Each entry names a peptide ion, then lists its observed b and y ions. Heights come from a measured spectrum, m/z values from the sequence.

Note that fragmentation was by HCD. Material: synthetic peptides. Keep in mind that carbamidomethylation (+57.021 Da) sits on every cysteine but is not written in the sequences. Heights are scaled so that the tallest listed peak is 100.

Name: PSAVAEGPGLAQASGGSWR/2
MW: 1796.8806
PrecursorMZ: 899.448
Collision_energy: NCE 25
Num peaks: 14
256.13 20 b3
355.20 30 b4
426.23 20 b5
555.28 40 b6
612.30 20 b7
649.31 10 y6
720.34 20 y7
848.40 20 y8
879.46 10 b10
919.44 40 y9
1186.60 70 y12
1243.62 100 y13
1372.66 50 y14
1443.70 50 y15

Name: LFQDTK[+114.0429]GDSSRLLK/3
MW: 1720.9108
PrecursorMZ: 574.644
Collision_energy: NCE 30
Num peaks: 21
147.11 15 y1
260.20 7 y2
261.16 23 b2
352.23 6 y6^2
373.28 3 y3
389.22 3 b3
438.25 4 y8^2
504.25 2 b4
559.32 10 y9^2
609.84 31 y10^2
616.41 3 y5
667.36 57 y11^2
703.45 12 y6
731.39 100 y12^2
788.41 6 b13^2
804.92 76 y13^2
818.47 4 y7
875.49 26 y8
1117.63 4 y9
1218.68 2 y10
1333.71 2 y11

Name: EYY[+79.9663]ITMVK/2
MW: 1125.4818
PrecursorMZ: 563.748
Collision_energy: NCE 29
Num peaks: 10
147.11 44 y1
246.18 45 y2
293.11 4 b2
377.22 45 y3
478.27 100 y4
499.23 20 y7^2
536.14 3 b3
591.35 45 y5
834.38 86 y6
997.45 6 y7

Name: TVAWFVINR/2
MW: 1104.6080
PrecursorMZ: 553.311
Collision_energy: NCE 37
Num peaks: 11
175.12 17 y1
201.12 48 b2
272.16 11 b3
289.16 6 y2
402.25 15 y3
458.24 2 b4
501.31 31 y4
648.38 80 y5
834.46 46 y6
905.50 100 y7
1004.57 2 y8

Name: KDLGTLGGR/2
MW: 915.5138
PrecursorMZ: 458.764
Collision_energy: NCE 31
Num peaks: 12
175.12 4 y1
244.13 13 b2
289.16 9 y3
357.21 7 b3
402.25 11 y4
414.23 1 b4
503.29 13 y5
515.28 1 b5
560.32 61 y6
628.37 2 b6
673.40 75 y7
788.43 100 y8

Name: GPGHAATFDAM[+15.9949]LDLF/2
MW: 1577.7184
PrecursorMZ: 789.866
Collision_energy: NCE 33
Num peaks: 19
155.08 5 b2
166.09 31 y1
279.17 53 y2
349.16 18 b4
394.20 2 y3
420.20 30 b5
427.69 29 b9^2
463.21 83 b10^2
491.24 44 b6
536.73 92 b11^2
592.28 31 b7
593.27 16 b12^2
650.78 40 b13^2
739.35 33 b8
854.38 49 b9
925.42 100 b10
1072.45 55 b11
1185.54 11 b12
1300.56 35 b13

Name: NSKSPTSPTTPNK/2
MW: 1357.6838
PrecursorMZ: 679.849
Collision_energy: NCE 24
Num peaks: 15
202.08 5 b2
261.16 4 y2
330.18 41 b3
358.21 41 y3
417.21 52 b4
459.26 5 y4
579.31 42 y11^2
622.83 19 y12^2
657.36 19 y6
702.34 9 b7
744.39 4 y7
942.49 100 y9
1001.49 23 b10
1029.52 96 y10
1157.62 5 y11

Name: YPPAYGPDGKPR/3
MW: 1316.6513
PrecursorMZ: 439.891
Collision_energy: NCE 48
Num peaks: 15
175.12 57 y1
229.15 1 y4^2
261.12 4 b2
272.17 74 y2
335.19 9 y6^2
358.18 2 b3
363.70 5 y7^2
400.27 5 y3
429.21 4 b4
457.29 100 y4
572.32 22 y5
669.37 8 y6
726.39 14 y7
889.45 5 y8
960.49 4 y9

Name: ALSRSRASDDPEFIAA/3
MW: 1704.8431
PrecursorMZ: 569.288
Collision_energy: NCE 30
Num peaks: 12
161.09 26 y2
185.13 2 b2
274.18 2 y3
472.75 8 b9^2
530.26 66 b10^2
578.79 3 b11^2
643.31 58 b12^2
716.84 100 b13^2
717.85 17 y13^2
773.39 40 b14^2
808.90 6 b15^2
1059.52 2 b10

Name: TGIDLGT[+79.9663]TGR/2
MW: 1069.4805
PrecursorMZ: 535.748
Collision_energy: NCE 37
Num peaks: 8
159.08 100 b2
175.12 86 y1
232.14 97 y2
272.16 16 b3
387.19 92 b4
571.22 98 y5
684.31 72 y6
799.33 83 y7

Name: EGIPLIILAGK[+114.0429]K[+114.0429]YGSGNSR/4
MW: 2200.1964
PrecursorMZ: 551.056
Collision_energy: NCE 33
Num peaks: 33
175.12 5 y1
187.07 15 b2
262.15 6 y2
300.16 7 b3
370.67 2 y7^2
376.19 5 y3
397.21 6 b4
427.88 2 y10^3
433.22 17 y4
451.56 2 y11^3
489.26 4 y12^3
491.74 10 y8^2
510.29 28 b5
520.25 19 y5
526.95 2 y13^3
542.32 10 b13^3
577.27 69 y6
612.81 24 y9^2
623.38 30 b6
634.69 14 y16^3
641.32 79 y10^2
676.37 11 b18^3
676.84 100 y11^2
733.38 74 y12^2
736.46 13 b7
740.33 61 y7
789.92 42 y13^2
846.46 20 y14^2
903.01 7 y15^2
982.47 32 y8
1281.63 6 y10
1352.67 4 y11
1465.75 2 y12

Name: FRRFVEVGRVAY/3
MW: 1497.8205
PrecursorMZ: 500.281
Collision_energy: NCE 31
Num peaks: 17
182.08 100 y1
230.64 13 b3^2
253.12 15 y2
304.18 5 b2
332.69 3 y6^2
353.71 4 b5^2
418.23 30 b6^2
467.77 6 b7^2
496.28 3 b8^2
508.29 3 y4
565.31 42 y5
598.33 9 y10^2
659.38 6 b11^2
664.38 41 y6
793.42 21 y7
892.49 4 y8
1039.56 3 y9